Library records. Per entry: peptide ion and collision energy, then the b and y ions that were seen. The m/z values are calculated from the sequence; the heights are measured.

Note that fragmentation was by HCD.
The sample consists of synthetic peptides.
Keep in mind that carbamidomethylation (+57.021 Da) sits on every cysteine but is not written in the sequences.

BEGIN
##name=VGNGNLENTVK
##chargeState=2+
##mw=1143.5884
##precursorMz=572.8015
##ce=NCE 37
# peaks
• [147.113] 72 "y1"
• [157.097] 62 "b2"
• [246.181] 39 "y2"
• [271.140] 16 "b3"
• [328.162] 9 "b4"
• [347.229] 37 "y3"
• [352.203] 2 "y6++"
• [442.204] 4 "b5"
• [461.272] 94 "y4"
• [555.289] 10 "b6"
• [590.314] 100 "y5"
• [684.331] 3 "b7"
• [703.398] 73 "y6"
• [798.374] 1 "b8"
• [817.441] 30 "y7"
• [874.463] 62 "y8"
• [899.422] 2 "b9"
• [988.506] 20 "y9"
• [1045.527] 69 "y10"
END

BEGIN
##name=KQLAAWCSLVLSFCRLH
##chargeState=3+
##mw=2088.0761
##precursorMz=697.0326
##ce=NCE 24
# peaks
• [156.077] 100 "y1"
• [269.161] 10 "y2"
• [370.245] 8 "b3"
• [410.200] 15 "y6++"
• [441.282] 7 "b4"
• [466.742] 29 "y7++"
• [473.234] 8 "b8++"
• [512.319] 9 "b5"
• [516.276] 21 "y8++"
• [529.776] 14 "b9++"
• [579.310] 13 "b10++"
• [585.293] 17 "y4"
• [732.361] 27 "y5"
• [789.389] 9 "y12++"
• [819.393] 73 "y6"
• [824.908] 17 "y13++"
• [858.429] 7 "b7"
• [860.427] 20 "y14++"
• [916.969] 40 "y15++"
• [932.477] 67 "y7"
• [945.461] 19 "b8"
• [967.511] 34 "b16++"
• [980.998] 23 "y16++"
• [1031.546] 21 "y8"
• [1058.545] 29 "b9"
• [1157.614] 18 "b10"
END

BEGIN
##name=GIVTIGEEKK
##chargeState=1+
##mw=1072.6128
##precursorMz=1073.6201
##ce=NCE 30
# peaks
• [147.113] 8 "y1"
• [171.113] 11 "b2"
• [270.181] 23 "b3"
• [275.208] 27 "y2"
• [371.229] 58 "b4"
• [404.250] 22 "y3"
• [484.313] 7 "b5"
• [533.293] 14 "y4"
• [590.314] 100 "y5"
• [670.377] 8 "b7"
• [703.398] 42 "y6"
• [799.420] 14 "b8"
• [804.446] 52 "y7"
• [903.515] 23 "y8"
• [927.515] 6 "b9"
END

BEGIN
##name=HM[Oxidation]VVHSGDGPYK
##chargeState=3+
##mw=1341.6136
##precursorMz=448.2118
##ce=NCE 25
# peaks
• [147.113] 49 "y1"
• [285.102] 16 "b2"
• [310.176] 9 "y2"
• [310.652] 69 "b5++"
• [354.168] 18 "b6++"
• [362.169] 5 "y7++"
• [382.679] 5 "b7++"
• [384.170] 15 "b3"
• [407.229] 5 "y3"
• [430.698] 24 "y8++"
• [440.193] 54 "b8++"
• [464.250] 61 "y4"
• [468.703] 88 "b9++"
• [480.233] 5 "y9++"
• [483.238] 50 "b4"
• [517.230] 38 "b10++"
• [529.767] 9 "y10++"
• [579.277] 9 "y5"
• [598.761] 22 "b11++"
• [603.285] 28 "y11++"
• [620.297] 8 "b5"
• [636.299] 34 "y6"
• [707.329] 1 "b6"
• [723.331] 100 "y7"
• [860.390] 9 "y8"
• [879.378] 4 "b8"
• [936.399] 8 "b9"
• [959.458] 3 "y9"
END

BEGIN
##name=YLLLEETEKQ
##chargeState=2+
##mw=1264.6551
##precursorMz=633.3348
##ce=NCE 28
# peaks
• [147.076] 13 "y1"
• [275.171] 15 "y2"
• [277.155] 98 "b2"
• [390.239] 33 "b3"
• [404.214] 5 "y3"
• [495.261] 5 "y8++"
• [505.262] 15 "y4"
• [634.304] 14 "y5"
• [763.347] 50 "y6"
• [876.431] 62 "y7"
• [989.515] 100 "y8"
• [1102.599] 12 "y9"
END

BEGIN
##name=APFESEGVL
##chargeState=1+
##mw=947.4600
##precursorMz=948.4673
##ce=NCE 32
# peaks
• [132.102] 2 "y1"
• [169.097] 52 "b2"
• [231.170] 5 "y2"
• [316.166] 52 "b3"
• [445.208] 100 "b4"
• [532.240] 36 "b5"
• [661.283] 29 "b6"
• [718.304] 83 "b7"
• [817.373] 50 "b8"
• [877.430] 11 "y8"
END

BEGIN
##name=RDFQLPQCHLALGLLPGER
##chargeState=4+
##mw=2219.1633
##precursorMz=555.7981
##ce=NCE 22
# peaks
• [229.622] 43 "y4++"
• [286.164] 6 "y5++"
• [361.183] 4 "y3"
• [458.236] 100 "y4"
• [512.930] 4 "b13+++"
• [547.262] 4 "b4"
• [571.320] 6 "y5"
• [648.319] 3 "b10++"
• [660.346] 3 "b5"
• [683.838] 8 "b11++"
• [740.380] 6 "b12++"
• [768.891] 50 "b13++"
• [780.919] 5 "y14++"
• [825.433] 80 "b14++"
• [881.975] 14 "b15++"
END

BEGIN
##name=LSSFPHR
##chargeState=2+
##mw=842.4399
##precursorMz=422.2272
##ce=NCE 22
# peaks
• [175.119] 9 "y1"
• [201.123] 39 "b2"
• [278.653] 4 "y4++"
• [288.155] 6 "b3"
• [312.178] 4 "y2"
• [322.169] 22 "y5++"
• [365.685] 33 "y6++"
• [409.231] 82 "y3"
• [435.224] 3 "b4"
• [556.299] 22 "y4"
• [643.331] 100 "y5"
• [669.336] 3 "b6"
• [730.363] 65 "y6"
END

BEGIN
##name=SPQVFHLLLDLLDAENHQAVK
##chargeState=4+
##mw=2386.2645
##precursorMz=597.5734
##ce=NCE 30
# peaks
• [147.113] 51 "y1"
• [185.092] 31 "b2"
• [246.181] 17 "y2"
• [313.151] 9 "b3"
• [317.218] 5 "y3"
• [348.677] 33 "b6++"
• [405.219] 36 "b7++"
• [413.214] 6 "y7++"
• [445.277] 7 "y4"
• [448.733] 52 "y8++"
• [461.761] 10 "b8++"
• [506.246] 32 "y9++"
• [562.788] 30 "y10++"
• [575.816] 100 "b10++"
• [582.336] 9 "y5"
• [610.335] 19 "y16+++"
• [619.330] 29 "y11++"
• [632.358] 6 "b11++"
• [676.844] 48 "y12++"
• [692.381] 7 "y18+++"
• [696.379] 48 "y6"
• [733.386] 76 "y13++"
• [735.067] 17 "y19+++"
• [767.418] 9 "y20+++"
• [789.928] 44 "y14++"
• [809.430] 19 "b7"
• [825.421] 21 "y7"
• [846.454] 10 "b15++"
• [896.458] 32 "y8"
• [922.515] 18 "b8"
• [1011.485] 64 "y9"
• [1124.569] 10 "y10"
• [1150.625] 7 "b10"
END

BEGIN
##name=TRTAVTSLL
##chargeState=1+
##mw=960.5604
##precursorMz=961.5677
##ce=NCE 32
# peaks
• [258.156] 46 "b2"
• [359.204] 28 "b3"
• [430.241] 18 "b4"
• [529.309] 28 "b5"
• [630.357] 22 "b6"
• [717.389] 40 "b7"
• [830.473] 100 "b8"
• [860.520] 28 "y8"
END